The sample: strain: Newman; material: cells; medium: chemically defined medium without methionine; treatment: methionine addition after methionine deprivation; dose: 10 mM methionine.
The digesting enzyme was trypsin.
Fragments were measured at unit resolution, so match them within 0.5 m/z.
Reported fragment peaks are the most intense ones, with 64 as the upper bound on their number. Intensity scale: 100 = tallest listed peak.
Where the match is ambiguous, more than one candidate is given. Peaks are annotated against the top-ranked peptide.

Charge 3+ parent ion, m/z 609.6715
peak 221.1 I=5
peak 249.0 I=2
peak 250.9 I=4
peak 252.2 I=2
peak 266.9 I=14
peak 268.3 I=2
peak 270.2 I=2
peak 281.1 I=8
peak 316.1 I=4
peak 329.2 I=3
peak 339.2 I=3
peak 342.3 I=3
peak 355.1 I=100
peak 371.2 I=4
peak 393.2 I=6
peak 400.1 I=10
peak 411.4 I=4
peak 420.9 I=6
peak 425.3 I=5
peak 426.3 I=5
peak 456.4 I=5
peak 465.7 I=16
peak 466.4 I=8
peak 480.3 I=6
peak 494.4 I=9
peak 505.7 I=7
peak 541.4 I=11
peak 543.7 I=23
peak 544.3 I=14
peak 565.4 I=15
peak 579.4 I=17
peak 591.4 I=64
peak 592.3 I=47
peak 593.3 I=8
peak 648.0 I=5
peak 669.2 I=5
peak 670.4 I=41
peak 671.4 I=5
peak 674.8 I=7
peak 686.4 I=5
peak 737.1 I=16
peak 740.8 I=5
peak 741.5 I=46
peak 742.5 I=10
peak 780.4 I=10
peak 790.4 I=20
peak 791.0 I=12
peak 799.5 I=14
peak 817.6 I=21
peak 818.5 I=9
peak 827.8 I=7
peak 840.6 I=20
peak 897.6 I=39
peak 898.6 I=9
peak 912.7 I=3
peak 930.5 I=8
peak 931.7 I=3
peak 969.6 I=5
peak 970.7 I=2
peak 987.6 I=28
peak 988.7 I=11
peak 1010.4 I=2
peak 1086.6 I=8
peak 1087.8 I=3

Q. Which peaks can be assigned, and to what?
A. 268.3 y2, 371.2 y7++, 420.9 y8++, 426.3 y4, 465.7 b9++, 494.4 b10++, 541.4 y5, 579.4 b12++, 670.4 y6, 671.4 y6 13C, 686.4 b7-H2O, 737.1 b15++, 741.5 y7, 742.5 y7 13C, 780.4 b16++, 799.5 b8-H2O, 817.6 b8, 818.5 b8 13C, 840.6 y8, 897.6 y9, 898.6 y9 13C, 912.7 b9-H2O, 930.5 b9, 931.7 b9 13C, 969.6 b10-H2O, 970.7 b10-H2O 13C, 987.6 b10, 988.7 b10 13C, 1086.6 b11, 1087.8 b11 13C

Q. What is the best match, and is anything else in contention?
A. FGADVITILGVAEDASIK[Label:13C(6)15N(2)]
P(correct): 0.99

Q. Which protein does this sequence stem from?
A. 3-hexulose-6-phosphate synthase (SAV0570, Q99W39), residues 76 to 93.